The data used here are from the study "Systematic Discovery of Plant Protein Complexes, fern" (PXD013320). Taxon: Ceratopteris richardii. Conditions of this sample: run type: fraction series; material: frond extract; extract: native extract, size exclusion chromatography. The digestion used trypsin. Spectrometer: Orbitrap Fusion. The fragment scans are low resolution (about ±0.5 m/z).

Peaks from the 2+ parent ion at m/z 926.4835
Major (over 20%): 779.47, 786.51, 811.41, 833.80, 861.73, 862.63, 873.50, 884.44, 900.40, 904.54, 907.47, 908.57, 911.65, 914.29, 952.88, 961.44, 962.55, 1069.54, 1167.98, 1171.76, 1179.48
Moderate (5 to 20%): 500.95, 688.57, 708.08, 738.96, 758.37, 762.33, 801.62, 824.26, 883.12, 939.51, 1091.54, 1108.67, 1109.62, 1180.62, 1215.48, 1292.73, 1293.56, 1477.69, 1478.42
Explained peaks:
- y9, 961.44
- y10, 1108.67
- y11, 1179.48
- y12, 1292.73
- b10, 1091.54
- b14, 1477.69
- b8-H2O, 873.50
- y11 isotope, 1180.62
- y12 isotope, 1293.56
Suggested sequence: LTDTEIAFVTSAVEIDK, 99%
Formula: C82H134N18O30 | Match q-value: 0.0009 | Observed mass: 1850.952 Da | Order taken from the database: L1-E5, V9-T10, S11-E14, I15-K17